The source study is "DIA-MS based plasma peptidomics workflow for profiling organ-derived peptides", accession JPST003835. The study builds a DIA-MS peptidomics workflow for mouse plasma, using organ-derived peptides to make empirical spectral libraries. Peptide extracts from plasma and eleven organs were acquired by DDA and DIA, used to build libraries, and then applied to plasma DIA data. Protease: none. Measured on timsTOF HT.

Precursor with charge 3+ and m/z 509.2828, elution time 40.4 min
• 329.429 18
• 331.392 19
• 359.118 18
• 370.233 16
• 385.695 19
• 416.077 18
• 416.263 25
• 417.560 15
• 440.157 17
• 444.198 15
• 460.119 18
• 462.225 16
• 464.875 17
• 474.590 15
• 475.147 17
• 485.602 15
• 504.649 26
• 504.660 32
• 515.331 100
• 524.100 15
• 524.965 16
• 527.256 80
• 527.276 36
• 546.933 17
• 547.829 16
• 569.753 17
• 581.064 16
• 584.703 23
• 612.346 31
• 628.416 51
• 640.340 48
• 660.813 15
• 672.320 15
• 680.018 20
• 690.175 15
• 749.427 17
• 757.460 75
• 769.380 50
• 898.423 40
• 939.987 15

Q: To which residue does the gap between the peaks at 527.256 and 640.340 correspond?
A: The interval measures 113.084 and matches leucine or isoleucine (L/I), residue mass 113.084.

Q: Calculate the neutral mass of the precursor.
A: From (m/z − 1.00728) × 3 we get 1524.827 Da.

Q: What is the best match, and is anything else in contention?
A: [+42.0106]-ADRAALEELVRLQ
Confidence in the match: very strong, 99%

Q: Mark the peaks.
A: y3 +RLQ at 416.263, y4 +V at 515.331, y5 +L at 628.416, y6 +E at 757.460, b5 at 527.256, b6 +L at 640.340, b7 +E at 769.380, b8 +E at 898.423, y6-H2O++ at 370.233, a6 at 612.346

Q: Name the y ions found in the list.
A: y3, y4, y5 and y6.

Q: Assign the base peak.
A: The peak at m/z 515.331 is the ion y4, which here means the last 4 residues (VRLQ), charge 1+.

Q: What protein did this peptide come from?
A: Histidine--tRNA ligase, cytoplasmic (Hars1, Q61035), residues 2 to 14.